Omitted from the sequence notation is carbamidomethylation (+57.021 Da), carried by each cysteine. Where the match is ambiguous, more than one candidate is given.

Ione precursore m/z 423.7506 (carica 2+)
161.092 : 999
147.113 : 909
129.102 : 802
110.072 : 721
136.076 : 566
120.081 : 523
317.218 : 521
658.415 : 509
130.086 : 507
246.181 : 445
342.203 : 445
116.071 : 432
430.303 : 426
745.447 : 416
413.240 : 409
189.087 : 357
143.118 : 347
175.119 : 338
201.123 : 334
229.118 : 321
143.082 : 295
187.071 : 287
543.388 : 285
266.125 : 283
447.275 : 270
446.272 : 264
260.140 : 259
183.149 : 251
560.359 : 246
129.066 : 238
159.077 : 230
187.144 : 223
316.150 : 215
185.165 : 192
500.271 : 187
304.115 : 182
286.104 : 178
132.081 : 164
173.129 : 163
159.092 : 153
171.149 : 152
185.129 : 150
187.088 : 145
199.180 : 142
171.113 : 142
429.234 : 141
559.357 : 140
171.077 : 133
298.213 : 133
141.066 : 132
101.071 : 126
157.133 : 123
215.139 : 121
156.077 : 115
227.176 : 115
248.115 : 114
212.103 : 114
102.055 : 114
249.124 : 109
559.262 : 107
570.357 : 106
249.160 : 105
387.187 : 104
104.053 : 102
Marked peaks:
- 129.102: y1-H2O
- 130.086: y1-NH3
- 147.113: y1
- 161.092: a2
- 171.077: b2-H2O
- 189.087: b2
- 246.181: y2
- 286.104: b3-H2O
- 298.213: int ILA
- 304.115: b3
- 316.150: int SDI
- 317.218: y3
- 342.203: int DIL
- 413.240: int DILA
- 429.234: int SDIL
- 430.303: y4
- 543.388: y5
- 658.415: y6
- 745.447: y7
Sequence: TSDILAVK
Confidence in the match: 99%
Formula: C37H67N9O13
Calculated monoisotopic mass: 845.4858 Da
Precursor mass error: +1.0 ppm
Explained intensity: 45%
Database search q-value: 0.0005
Taxon: Saccharomyces cerevisiae
Observed mass: 845.487 Da
Residues the ladder does not order: none

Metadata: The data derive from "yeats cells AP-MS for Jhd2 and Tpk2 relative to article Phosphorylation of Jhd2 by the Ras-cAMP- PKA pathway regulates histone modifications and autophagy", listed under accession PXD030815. The analysed material came from Saccharomyces cerevisiae. Conditions of this sample: material: affinity-purified protein complexes from cell lysate; medium: YPD rich medium; time: grown to OD600 1.0; extract: anti-FLAG or IgG bead affinity purification, on-bead trypsin digest. The digest was prepared with trypsin. The peptide ions were fragmented by HCD; the mass spectrometer was Q Exactive HF.